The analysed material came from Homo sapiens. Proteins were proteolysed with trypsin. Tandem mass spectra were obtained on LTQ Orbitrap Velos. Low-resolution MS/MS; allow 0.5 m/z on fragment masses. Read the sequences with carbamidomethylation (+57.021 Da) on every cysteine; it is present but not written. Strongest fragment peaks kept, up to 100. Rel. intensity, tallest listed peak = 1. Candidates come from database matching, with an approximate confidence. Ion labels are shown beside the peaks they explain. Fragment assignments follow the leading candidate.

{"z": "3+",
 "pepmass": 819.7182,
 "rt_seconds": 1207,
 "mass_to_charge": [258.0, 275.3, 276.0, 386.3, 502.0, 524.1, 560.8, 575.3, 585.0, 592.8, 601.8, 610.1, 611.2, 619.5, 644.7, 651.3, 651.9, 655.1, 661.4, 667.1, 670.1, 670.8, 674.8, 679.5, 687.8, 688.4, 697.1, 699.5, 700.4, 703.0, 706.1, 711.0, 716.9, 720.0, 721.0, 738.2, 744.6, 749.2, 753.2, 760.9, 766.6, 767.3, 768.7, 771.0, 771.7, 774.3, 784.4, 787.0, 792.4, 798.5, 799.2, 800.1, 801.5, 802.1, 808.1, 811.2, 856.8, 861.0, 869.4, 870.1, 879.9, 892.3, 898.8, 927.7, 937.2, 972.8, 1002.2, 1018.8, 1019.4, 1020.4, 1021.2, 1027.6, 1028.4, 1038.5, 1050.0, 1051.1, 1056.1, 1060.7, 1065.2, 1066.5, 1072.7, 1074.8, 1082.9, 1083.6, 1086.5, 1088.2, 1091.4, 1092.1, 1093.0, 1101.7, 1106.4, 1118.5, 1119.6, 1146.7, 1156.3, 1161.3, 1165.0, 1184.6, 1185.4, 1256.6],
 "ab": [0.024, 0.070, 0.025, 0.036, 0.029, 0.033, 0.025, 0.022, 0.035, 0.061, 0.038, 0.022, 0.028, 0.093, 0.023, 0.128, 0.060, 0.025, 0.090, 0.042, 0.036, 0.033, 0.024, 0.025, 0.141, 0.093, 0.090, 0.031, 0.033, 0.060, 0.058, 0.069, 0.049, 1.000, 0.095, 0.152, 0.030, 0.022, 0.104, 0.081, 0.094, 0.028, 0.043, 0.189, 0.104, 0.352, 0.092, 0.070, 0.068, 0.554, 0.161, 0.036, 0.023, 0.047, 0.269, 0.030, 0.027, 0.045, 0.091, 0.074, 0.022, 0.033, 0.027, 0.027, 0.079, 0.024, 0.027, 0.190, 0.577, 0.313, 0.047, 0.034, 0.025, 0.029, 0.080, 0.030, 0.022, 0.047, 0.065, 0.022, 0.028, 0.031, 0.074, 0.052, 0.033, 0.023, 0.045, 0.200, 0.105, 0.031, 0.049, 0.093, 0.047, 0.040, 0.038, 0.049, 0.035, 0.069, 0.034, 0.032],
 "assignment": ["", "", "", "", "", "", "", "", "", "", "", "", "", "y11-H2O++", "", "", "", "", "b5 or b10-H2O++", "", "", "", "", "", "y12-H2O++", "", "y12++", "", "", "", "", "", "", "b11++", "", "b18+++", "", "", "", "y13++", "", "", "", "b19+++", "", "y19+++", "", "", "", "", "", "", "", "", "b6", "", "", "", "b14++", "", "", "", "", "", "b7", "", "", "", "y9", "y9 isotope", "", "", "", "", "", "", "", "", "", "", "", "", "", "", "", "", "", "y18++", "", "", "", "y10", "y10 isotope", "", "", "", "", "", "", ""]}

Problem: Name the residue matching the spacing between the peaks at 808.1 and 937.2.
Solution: The two peaks differ by 129.1; this matches glutamate (E), residue mass 129.0.

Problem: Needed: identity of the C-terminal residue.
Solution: Lysine, i.e. K.

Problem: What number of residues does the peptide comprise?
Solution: The peptide has 20 residues.

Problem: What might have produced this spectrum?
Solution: HHEQEM[Oxidation]EKHHVPSDFNVNVK
Estimated confidence: high

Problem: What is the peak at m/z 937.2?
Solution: The ion b7 gives the peak at m/z 937.2; it corresponds to the first 7 residues (HHEQEME), charge 1+.

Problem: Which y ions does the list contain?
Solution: y9, y10, y12, y13, y18 and y19.

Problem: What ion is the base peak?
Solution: m/z 720.0: b11++, the first 11 residues (HHEQEMEKHHV), charge 2+.

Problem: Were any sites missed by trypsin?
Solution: The count is 1, after K8.